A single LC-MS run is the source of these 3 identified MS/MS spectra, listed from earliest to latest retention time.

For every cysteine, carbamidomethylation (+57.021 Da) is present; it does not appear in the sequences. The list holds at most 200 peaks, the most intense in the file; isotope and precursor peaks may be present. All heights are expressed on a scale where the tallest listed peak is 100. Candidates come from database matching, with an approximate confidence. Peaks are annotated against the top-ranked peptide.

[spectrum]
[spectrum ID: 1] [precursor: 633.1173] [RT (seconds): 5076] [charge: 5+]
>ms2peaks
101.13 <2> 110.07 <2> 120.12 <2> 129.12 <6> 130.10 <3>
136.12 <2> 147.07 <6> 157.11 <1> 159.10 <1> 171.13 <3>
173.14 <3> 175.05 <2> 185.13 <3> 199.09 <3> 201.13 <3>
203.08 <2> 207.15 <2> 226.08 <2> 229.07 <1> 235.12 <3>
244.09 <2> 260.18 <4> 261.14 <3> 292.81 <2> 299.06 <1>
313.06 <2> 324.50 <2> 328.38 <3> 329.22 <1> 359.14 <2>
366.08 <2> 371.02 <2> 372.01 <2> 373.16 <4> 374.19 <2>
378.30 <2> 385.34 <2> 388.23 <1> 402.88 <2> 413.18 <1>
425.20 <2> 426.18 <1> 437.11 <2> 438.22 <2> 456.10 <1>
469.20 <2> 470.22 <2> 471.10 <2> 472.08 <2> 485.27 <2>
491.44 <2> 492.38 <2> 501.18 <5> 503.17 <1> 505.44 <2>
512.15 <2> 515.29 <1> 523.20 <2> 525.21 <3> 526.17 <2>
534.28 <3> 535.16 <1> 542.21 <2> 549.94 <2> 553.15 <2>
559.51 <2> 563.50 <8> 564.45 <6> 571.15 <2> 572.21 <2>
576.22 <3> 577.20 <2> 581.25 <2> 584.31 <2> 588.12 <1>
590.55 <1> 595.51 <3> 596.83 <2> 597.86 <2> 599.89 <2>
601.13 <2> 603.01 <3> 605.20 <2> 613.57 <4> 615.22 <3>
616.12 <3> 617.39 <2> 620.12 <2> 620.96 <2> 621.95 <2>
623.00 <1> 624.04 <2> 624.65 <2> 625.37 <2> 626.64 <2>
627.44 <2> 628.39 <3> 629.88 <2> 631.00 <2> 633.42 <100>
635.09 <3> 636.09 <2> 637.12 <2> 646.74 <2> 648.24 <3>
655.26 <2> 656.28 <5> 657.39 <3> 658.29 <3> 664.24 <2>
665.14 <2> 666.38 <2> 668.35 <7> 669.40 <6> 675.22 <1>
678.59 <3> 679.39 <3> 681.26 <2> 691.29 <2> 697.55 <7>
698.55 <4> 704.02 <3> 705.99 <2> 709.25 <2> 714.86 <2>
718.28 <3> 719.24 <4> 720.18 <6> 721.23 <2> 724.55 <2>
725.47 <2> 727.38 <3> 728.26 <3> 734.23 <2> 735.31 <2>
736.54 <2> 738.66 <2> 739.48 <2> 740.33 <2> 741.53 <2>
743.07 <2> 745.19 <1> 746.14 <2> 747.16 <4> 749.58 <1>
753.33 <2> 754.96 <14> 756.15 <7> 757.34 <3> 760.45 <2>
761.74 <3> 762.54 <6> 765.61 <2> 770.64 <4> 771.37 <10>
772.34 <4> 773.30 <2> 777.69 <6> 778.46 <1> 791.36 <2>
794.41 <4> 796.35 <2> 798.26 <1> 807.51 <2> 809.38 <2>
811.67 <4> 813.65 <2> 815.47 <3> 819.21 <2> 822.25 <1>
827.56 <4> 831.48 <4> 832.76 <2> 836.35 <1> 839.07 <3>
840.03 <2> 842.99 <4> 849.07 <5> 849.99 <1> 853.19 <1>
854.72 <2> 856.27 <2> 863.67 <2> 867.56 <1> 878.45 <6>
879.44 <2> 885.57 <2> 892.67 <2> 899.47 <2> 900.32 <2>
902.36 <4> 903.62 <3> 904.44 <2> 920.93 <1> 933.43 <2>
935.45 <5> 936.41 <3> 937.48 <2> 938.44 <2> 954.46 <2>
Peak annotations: 754.96 is y14 2+ or b22 3+, 771.37 is y7, 563.50 is y10 2+, 697.55 is y13 2+, 147.07 is y1, 777.69 is y22 3+, 129.12 is y1-H2O, 656.28 is y6, 501.18 is b5, 719.24 is b7, 772.34 is y7 M+1, 260.18 is y2, 373.16 is y3, 648.24 is b6, 657.39 is y6 M+1, 903.62 is y17 2+, 899.47 is y8, 110.07 is immonium H, 159.10 is immonium W
Interpretation: GKDEAM(+15.99)AIGGHWSPSLDGPNPEKDPSVLIK
Est. probability: 99%
Could also be: none
Chemical formula: C138H217N37O46S | Precursor mass error: +0.1 ppm | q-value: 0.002 | Organism: Mus musculus | Residues whose order the peaks leave open: G1-A5, G9-S13, P14-D17, G18-N20, P21-E22, P25-V27

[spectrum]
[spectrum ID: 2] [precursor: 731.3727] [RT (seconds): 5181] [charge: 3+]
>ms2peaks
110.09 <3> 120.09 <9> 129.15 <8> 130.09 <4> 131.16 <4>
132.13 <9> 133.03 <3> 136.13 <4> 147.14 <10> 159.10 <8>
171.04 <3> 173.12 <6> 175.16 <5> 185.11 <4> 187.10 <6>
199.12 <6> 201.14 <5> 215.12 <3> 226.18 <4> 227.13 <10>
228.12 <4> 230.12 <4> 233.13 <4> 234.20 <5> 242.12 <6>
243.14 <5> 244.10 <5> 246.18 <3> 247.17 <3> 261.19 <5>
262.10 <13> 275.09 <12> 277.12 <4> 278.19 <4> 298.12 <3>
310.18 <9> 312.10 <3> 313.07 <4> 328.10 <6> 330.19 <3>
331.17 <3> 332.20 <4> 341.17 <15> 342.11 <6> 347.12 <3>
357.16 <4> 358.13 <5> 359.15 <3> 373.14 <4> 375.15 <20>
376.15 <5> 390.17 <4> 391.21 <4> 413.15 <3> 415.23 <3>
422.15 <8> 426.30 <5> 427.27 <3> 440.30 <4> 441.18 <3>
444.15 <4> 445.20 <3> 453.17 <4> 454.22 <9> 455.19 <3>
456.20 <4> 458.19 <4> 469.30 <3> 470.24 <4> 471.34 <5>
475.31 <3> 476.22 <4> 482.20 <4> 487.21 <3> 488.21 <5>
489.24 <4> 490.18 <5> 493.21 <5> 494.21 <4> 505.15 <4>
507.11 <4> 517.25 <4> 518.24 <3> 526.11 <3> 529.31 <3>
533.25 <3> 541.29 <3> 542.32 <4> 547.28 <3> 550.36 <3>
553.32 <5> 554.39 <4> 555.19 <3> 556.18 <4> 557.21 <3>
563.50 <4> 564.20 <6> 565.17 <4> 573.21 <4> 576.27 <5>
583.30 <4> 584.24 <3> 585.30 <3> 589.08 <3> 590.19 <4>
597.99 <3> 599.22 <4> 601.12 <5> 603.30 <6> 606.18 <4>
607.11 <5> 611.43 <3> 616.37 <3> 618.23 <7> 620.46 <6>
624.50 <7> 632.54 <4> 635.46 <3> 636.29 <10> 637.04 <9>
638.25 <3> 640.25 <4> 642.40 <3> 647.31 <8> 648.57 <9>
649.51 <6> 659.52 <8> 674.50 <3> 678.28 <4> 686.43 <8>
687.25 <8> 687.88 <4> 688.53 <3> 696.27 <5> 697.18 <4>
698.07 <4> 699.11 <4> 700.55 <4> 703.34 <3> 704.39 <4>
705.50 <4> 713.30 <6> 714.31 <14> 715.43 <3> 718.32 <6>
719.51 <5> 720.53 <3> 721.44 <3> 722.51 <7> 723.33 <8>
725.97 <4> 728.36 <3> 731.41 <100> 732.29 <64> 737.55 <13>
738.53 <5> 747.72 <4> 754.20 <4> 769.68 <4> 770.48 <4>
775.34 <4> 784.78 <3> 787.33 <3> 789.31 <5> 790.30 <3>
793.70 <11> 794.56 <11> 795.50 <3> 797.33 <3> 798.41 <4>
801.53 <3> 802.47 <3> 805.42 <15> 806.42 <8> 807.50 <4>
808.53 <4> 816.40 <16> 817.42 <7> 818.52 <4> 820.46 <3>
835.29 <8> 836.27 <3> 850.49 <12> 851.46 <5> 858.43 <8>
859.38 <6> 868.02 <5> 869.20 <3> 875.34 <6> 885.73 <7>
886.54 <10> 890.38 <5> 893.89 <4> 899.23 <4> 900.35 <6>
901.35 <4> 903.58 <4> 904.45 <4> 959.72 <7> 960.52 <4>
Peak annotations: 816.40 is y7, 737.55 is y13 2+ or b13 2+, 275.09 is b2, 850.49 is y15 2+, 636.29 is y11 2+, 120.09 is immonium F, 687.25 is y12 2+, 422.15 is b3, 817.42 is y7 M+1, 959.72 is y17 2+, 493.21 is b4, 175.16 is y1, 517.25 is y4, 606.18 is b5, 820.46 is b7
Interpretation: NCFALLTTPETKPSDTQIR
Est. probability: 99%
Could also be: none
Chemical formula: C94H154N26O32S | Precursor mass error: +0.9 ppm | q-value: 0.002 | Organism: Mus musculus | Residues whose order the peaks leave open: N1-C2, L6-T7, P9-K12, P13-D15, T16-I18

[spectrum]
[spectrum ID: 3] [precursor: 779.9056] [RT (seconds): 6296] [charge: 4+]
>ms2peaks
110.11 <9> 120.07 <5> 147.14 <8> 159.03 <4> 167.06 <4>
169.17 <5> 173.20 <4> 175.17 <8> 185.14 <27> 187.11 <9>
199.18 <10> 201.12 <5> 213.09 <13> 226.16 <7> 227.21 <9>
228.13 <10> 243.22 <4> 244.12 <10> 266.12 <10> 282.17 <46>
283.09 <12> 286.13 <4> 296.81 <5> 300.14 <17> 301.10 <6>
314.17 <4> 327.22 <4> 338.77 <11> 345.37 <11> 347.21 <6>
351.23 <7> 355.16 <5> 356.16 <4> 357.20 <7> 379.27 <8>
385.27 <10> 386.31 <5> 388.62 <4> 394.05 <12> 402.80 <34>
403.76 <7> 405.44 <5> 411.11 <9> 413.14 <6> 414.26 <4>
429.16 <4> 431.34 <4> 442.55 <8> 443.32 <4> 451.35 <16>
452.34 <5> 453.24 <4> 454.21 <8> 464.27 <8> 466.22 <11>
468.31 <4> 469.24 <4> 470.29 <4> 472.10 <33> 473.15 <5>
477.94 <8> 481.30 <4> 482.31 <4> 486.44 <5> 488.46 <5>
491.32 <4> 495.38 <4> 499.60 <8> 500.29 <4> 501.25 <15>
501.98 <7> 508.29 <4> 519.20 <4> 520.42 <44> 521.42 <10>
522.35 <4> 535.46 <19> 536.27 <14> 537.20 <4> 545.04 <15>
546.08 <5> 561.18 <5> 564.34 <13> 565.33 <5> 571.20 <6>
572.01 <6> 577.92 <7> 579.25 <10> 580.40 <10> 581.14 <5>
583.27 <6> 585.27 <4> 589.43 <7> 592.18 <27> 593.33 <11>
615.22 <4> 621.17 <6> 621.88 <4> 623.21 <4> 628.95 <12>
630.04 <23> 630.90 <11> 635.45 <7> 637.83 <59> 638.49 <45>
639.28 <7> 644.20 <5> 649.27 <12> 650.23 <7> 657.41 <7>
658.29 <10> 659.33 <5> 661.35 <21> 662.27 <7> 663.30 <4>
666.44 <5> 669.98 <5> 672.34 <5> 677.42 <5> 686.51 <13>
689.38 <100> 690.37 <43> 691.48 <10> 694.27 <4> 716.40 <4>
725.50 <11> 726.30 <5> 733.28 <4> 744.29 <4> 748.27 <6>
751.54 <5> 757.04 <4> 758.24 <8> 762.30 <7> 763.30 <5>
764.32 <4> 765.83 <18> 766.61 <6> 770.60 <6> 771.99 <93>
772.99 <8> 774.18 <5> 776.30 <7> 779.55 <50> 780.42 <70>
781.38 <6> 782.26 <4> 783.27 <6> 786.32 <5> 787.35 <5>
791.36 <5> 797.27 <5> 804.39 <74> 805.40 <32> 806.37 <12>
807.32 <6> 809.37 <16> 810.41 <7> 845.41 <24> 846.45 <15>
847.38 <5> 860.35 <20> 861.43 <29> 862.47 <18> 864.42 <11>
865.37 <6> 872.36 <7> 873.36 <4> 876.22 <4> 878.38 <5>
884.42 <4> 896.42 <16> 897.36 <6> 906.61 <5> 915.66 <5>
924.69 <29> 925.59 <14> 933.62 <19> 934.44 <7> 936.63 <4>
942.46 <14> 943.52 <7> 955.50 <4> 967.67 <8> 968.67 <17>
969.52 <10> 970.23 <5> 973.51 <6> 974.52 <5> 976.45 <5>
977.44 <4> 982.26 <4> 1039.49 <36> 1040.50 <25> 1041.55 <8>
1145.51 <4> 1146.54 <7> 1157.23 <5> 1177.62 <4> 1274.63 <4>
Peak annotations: 771.99 is y22 3+, 804.39 is b7, 282.17 is a3, 520.42 is y9 2+, 1039.49 is y9, 402.80 is b7 2+, 472.10 is y8 2+, 805.40 is b7 M+1, 924.69 is y17 2+, 861.43 is b25 3+, 185.14 is a2, 1040.50 is y9 M+1, 845.41 is y7, 535.46 is b10 2+, 451.35 is b8 2+, 846.45 is y7 M+1, 942.46 is y8, 213.09 is b2, 649.27 is y5, 725.50 is y13 2+ or b14-H2O 2+, 338.77 is b6 2+, 466.22 is b4, 579.25 is b5, 658.29 is b6-H2O, 110.11 is immonium H, 175.17 is y1, 758.24 is b22 3+, 943.52 is y8 M+1, 748.27 is y6
Interpretation: DPPRLPQPPALSPTSLHSADPPPVLTMER
Est. probability: 90%
Could also be: none
Chemical formula: C138H222N38O42S | Precursor mass error: -6.1 ppm | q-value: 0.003 | Organism: Mus musculus | Residues whose order the peaks leave open: D1-P2, P3-R4, P9-A10, L11-S12, P13-D20, T26-E28

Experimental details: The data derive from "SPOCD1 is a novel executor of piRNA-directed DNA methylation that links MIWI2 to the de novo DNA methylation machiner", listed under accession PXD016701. The sample under study is from Mus musculus. The study asks how the piRNA-guided protein MIWI2 directs de novo DNA methylation of young transposable elements in male foetal germ cells. Anti-HA affinity purifications from foetal testes of mice carrying HA-tagged SPOCD1 were compared with the same purification from wild-type testes to find SPOCD1-associated proteins, with lysates treated with benzonase. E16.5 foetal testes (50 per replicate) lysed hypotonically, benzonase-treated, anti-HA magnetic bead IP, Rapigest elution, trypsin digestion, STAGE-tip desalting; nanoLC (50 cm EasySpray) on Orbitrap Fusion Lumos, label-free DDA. Sample conditions: material: foetal testis; time: embryonic day 16.5; genotype: Spocd1 HA-tagged (Spocd1HA/+); treatment: benzonase; extract: anti-HA immunoprecipitation. The protein sample was treated with trypsin for digestion. These are HCD spectra acquired on Orbitrap Fusion Lumos. Expect fragment mass errors of up to 0.5 m/z.